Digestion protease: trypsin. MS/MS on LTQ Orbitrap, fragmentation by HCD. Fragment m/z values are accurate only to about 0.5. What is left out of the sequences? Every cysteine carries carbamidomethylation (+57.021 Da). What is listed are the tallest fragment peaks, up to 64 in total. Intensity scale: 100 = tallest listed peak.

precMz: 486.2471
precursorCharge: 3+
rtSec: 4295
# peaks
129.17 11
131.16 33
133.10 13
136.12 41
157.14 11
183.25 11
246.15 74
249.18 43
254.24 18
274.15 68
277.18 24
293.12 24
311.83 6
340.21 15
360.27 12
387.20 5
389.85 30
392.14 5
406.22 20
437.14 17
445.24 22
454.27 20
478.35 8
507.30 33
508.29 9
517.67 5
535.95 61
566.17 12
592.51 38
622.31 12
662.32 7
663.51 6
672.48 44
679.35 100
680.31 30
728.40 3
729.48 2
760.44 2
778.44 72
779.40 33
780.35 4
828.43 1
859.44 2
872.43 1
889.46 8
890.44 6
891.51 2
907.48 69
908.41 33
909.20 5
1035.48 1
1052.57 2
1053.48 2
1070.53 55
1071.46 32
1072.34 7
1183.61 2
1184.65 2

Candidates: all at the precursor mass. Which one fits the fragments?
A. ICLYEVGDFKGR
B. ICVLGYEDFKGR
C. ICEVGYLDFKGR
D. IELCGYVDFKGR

Answer: A

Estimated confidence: 99%
Matched peaks:
| m/z | ion |
|---|---|
| 360.27 | y3 |
| 507.30 | y4 |
| 622.31 | y5 |
| 311.83 | y5++ |
| 340.21 | y6++ |
| 907.48 | y8 |
| 454.27 | y8++ |
| 1070.53 | y9 |
| 535.95 | y9++ |
| 1183.61 | y10 |
| 592.51 | y10++ |
| 672.48 | y11++ |
| 274.15 | b2 |
| 387.20 | b3 |
| 157.14 | y1-H2O |
| 889.46 | y8-H2O |
| 445.24 | y8-H2O++ |
| 1053.48 | y9-NH3 |
| 246.15 | a2 |
| 254.24 | y4++ or y7-H2O+++ |
| 389.85 | y7++ or b6++ |
| 679.35 | y6 or b5 |
| 778.44 | y7 or b6 |
| 136.12 | Y immonium |
| 508.29 | y4 M+1 |
| 908.41 | y8 M+1 |
| 1071.46 | y9 M+1 |
| 1184.65 | y10 M+1 |